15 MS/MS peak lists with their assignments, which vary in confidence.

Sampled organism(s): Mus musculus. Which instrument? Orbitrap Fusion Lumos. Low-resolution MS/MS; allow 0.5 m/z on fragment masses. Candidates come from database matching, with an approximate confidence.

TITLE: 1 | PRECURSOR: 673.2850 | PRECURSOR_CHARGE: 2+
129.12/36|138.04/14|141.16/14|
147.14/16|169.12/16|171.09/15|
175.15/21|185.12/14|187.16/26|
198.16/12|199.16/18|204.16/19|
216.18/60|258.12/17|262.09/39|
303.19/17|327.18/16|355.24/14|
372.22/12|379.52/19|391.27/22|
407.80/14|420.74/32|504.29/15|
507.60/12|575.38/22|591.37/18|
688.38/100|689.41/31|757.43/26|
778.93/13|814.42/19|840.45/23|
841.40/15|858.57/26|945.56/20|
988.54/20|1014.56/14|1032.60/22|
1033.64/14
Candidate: TNSSTS[Phospho]PSLESR
Certainty: 90%
Other possibilities: TNSS[Phospho]TSPSLESR - 5%
These differ only in where the modification sits.
Precursor error: -0.3 ppm | Protein: Adenomatous polyposis coli protein 2 (Apc2, Q9Z1K7) | Position in protein: 2171-2182 | Measured neutral mass: 1344.555 Da
Ion assignments under the best match: 175.15 y1, 198.16 b2-H2O, 199.16 b2-NH3, 216.18 b2, 262.09 y2, 303.19 b3, 372.22 b4-H2O, 391.27 y3, 504.29 y4, 591.37 y5, 688.38 y6, 689.41 y6 13C, 757.43 y7-H3PO4, 858.57 y8-H3PO4, 945.56 y9-H3PO4, 1032.60 y10-H3PO4, 1033.64 y10-H3PO4 13C

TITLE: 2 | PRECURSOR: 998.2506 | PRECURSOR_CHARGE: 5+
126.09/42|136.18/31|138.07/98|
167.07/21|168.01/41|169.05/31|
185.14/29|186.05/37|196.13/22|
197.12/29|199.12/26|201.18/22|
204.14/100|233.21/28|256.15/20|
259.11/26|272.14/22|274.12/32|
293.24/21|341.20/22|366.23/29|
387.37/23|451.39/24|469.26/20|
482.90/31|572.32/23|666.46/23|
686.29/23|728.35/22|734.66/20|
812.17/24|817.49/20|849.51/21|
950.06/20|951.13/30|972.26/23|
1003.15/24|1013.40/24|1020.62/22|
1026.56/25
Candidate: no peptide assigned
Measured neutral mass: 4986.217 Da

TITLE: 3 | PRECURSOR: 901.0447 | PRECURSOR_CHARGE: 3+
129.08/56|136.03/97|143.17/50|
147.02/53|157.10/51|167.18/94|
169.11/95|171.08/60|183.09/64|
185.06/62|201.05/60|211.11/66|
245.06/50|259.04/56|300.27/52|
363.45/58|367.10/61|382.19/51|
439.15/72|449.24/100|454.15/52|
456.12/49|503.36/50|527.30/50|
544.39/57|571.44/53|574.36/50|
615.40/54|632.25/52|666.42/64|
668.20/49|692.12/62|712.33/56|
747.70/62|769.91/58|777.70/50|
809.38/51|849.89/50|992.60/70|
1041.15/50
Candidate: none found
Measured neutral mass: 2700.112 Da

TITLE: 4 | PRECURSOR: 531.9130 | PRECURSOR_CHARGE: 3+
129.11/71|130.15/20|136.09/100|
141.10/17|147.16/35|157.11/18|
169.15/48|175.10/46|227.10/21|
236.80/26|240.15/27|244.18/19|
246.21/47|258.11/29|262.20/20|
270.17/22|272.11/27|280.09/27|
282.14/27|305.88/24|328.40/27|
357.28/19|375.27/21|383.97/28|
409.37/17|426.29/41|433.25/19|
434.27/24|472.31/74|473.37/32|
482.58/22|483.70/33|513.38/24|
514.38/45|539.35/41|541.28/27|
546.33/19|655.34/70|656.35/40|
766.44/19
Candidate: KEPAISSQNS[Phospho]PEAR
Certainty: 90%
Precursor error: -1.5 ppm | Protein: Transcription elongation factor A protein 1 (Tcea1, P10711) | Position in protein: 91-104 | Measured neutral mass: 1592.717 Da
Ion assignments: 157.11 y1-H2O, 175.10 y1, 236.80 y4++, 240.15 b2-H2O, 246.21 y2, 258.11 b2, 270.17 b5++, 328.40 y6-H3PO4++, 357.28 b7++ or y3-H2O, 375.27 y3, 426.29 b4, 472.31 y4, 473.37 y4 13C, 539.35 b5, 541.28 y5-H3PO4, 655.34 y6-H3PO4

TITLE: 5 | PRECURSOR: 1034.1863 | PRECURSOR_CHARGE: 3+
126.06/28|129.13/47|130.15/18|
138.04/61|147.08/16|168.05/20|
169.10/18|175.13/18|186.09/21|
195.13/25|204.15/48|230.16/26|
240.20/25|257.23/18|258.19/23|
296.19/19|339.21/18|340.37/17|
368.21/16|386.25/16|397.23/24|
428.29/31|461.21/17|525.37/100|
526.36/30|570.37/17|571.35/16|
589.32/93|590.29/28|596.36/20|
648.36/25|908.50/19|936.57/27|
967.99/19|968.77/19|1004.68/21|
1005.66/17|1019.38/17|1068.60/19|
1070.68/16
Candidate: not identified
Measured neutral mass: 3099.537 Da

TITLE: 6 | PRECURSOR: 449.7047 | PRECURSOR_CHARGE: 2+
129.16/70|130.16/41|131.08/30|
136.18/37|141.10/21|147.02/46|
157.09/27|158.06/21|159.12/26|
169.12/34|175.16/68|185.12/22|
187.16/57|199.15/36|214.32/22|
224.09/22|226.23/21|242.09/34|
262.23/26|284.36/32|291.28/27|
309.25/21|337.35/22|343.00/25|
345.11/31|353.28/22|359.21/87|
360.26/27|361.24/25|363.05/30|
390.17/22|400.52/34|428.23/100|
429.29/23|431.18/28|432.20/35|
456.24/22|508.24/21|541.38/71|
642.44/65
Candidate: GTTIS[Phospho]PSR
Certainty: 95%
Precursor error: -1.0 ppm | Protein: Tau-tubulin kinase 1 (Ttbk1, Q6PCN3) | Position in protein: 1030-1037 | Measured neutral mass: 897.395 Da
Ion assignments: 141.10 b2-H2O, 157.09 y1-H2O, 159.12 b2, 175.16 y1, 242.09 b3-H2O, 262.23 y2, 359.21 y3, 360.26 y3 13C, 400.52 prec-H3PO4++, 428.23 y4-H3PO4, 429.29 y4-H3PO4 13C, 508.24 y4-H2O, 541.38 y5-H3PO4, 642.44 y6-H3PO4

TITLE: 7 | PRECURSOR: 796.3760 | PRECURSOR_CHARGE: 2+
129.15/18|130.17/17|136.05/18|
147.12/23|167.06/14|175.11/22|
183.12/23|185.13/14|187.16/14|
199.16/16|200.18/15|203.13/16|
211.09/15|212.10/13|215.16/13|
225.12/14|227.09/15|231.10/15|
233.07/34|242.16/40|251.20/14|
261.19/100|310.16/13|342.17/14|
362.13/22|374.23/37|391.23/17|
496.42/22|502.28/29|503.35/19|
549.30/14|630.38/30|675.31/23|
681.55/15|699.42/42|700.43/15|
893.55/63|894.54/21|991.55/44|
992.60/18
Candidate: MEIQVPPS[Phospho]PTDVAK
Certainty: 95%
Other possibilities: MEIQVPPSPT[Phospho]DVAK - 5%
These differ only in where the modification sits.
Precursor error: +0.6 ppm | Protein: Rho GTPase-activating protein 21 (Arhgap21, Q6DFV3) | Position in protein: 242-255 | Measured neutral mass: 1590.737 Da
Ion assignments under the best match: 129.15 y1-H2O, 147.12 y1, 233.07 a2, 261.19 b2, 374.23 b3, 496.42 y9++, 502.28 b4, 630.38 y6, 699.42 y7-H3PO4, 700.43 y7-H3PO4 13C, 893.55 y9-H3PO4, 991.55 y9

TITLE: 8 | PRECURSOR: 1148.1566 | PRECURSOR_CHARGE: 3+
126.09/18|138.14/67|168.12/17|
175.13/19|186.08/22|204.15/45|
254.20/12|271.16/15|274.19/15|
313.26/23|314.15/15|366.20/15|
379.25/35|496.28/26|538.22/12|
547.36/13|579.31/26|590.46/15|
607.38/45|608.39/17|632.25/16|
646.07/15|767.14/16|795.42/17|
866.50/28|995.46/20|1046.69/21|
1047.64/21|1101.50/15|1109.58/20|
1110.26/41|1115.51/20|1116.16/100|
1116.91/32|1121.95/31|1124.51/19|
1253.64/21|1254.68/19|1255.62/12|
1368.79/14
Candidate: RRPGAS[Phospho]PTGETPTIEEGEEDEEEASEAEGFR
Certainty: 65%
Other possibilities: RRPGASPTGET[Phospho]PTIEEGEEDEEEASEAEGFR - 10%; RRPGASPT[Phospho]GETPTIEEGEEDEEEASEAEGFR - 10%; RRPGASPTGETPT[Phospho]IEEGEEDEEEASEAEGFR - 10%
These differ only in where the modification sits.
Protein: Anion exchange protein 2 (Slc4a2, P13808) | Position in protein: 107-137 | Measured neutral mass: 3441.448 Da
Ion assignments under the best match: 175.13 y1, 313.26 b2, 379.25 y3, 496.28 b10-H3PO4++, 538.22 b5, 579.31 y5, 607.38 b6-H3PO4, 608.39 b6-H3PO4 13C, 646.07 b13-H3PO4++, 767.14 b15-H3PO4++, 795.42 y7, 866.50 y8, 995.46 y9, 1046.69 b20-H3PO4++, 1115.51 prec-H3PO4+++, 1124.51 y10, 1253.64 y11, 1254.68 y11 13C

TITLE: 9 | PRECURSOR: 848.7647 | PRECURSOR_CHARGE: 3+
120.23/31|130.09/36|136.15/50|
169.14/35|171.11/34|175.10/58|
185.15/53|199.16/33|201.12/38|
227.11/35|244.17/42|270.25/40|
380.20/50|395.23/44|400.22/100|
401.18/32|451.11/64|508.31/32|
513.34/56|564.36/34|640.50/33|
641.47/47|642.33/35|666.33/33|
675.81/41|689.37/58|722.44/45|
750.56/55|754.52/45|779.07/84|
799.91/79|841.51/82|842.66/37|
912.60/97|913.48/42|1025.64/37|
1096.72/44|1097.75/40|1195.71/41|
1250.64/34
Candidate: no peptide assigned
Measured neutral mass: 2543.272 Da

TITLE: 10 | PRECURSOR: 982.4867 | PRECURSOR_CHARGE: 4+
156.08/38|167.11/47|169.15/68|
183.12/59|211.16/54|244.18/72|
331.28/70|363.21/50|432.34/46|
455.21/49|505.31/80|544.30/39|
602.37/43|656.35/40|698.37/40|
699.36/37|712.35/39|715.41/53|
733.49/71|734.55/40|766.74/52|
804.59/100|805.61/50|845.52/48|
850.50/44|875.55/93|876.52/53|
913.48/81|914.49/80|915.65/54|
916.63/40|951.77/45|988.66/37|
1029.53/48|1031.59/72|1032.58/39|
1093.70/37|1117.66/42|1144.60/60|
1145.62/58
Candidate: no peptide assigned
Measured neutral mass: 3925.918 Da

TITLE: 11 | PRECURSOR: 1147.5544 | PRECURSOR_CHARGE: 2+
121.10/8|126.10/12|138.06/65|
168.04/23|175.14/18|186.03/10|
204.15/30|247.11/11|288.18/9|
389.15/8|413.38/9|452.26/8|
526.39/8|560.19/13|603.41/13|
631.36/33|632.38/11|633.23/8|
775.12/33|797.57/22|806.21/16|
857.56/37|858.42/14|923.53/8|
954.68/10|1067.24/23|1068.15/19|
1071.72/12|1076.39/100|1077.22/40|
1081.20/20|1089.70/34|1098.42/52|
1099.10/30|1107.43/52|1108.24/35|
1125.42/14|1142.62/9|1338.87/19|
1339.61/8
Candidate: unknown
Measured neutral mass: 2293.094 Da

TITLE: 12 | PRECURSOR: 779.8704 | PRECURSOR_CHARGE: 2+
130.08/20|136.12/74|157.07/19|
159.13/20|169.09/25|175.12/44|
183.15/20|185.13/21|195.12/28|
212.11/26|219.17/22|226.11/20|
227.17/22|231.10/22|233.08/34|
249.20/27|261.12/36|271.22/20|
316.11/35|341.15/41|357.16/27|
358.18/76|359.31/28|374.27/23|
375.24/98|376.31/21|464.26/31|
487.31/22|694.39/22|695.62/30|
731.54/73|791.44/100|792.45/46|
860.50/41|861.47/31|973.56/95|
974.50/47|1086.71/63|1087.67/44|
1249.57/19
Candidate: NPYLLS[Phospho]PTEAFAR
Certainty: 99%
Precursor error: +2.2 ppm | Protein: Disks large-associated protein 4 (Dlgap4, B1AZP2) | Position in protein: 30-42 | Measured neutral mass: 1557.726 Da
Ion assignments: 136.12 immonium Y, 157.07 y1-H2O, 175.12 y1, 195.12 b2-NH3, 212.11 b2, 357.16 b3-H2O, 358.18 b3-NH3, 375.24 b3 or y3-H2O, 464.26 y4, 487.31 y9-H3PO4++, 694.39 y6, 791.44 y7, 792.45 y7 13C, 860.50 y8-H3PO4, 973.56 y9-H3PO4, 974.50 y9-H3PO4 13C, 1086.71 y10-H3PO4, 1087.67 y10-H3PO4 13C, 1249.57 y11-H3PO4

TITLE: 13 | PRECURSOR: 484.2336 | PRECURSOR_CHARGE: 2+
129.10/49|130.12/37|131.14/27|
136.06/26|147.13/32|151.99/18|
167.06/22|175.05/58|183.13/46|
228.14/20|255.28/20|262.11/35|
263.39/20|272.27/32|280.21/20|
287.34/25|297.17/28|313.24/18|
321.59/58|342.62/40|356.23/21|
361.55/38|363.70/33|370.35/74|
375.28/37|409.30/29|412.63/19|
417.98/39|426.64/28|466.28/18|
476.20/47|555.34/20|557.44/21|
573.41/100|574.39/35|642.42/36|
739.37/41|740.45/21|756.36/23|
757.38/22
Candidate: LNS[Phospho]PSLTR
Certainty: 99%
Precursor error: -0.9 ppm | Measured neutral mass: 966.453 Da
Ion assignments: 175.05 y1, 228.14 b2, 287.34 y5++, 297.17 b3-H3PO4, 476.20 y4, 555.34 y5-H2O, 573.41 y5, 574.39 y5 13C, 642.42 y6-H3PO4, 756.36 y7-H3PO4

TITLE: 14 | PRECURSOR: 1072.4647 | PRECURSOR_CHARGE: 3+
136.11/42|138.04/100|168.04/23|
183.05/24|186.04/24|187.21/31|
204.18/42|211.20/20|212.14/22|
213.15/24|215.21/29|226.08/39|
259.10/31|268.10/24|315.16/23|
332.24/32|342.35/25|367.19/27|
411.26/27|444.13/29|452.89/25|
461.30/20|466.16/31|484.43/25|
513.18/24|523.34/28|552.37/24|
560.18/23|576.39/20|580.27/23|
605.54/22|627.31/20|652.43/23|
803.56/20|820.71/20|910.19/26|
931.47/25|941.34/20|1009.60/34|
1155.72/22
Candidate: no peptide assigned
Measured neutral mass: 3214.372 Da

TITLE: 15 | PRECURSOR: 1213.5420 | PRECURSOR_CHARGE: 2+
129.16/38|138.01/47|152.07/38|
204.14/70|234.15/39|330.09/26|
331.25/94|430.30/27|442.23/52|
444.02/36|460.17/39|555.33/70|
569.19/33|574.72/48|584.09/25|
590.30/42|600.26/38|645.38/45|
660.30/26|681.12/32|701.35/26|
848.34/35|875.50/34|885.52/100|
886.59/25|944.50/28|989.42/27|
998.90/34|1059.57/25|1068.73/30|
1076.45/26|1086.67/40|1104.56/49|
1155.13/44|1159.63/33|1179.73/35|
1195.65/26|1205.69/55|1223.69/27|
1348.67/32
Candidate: no confident match
Measured neutral mass: 2425.069 Da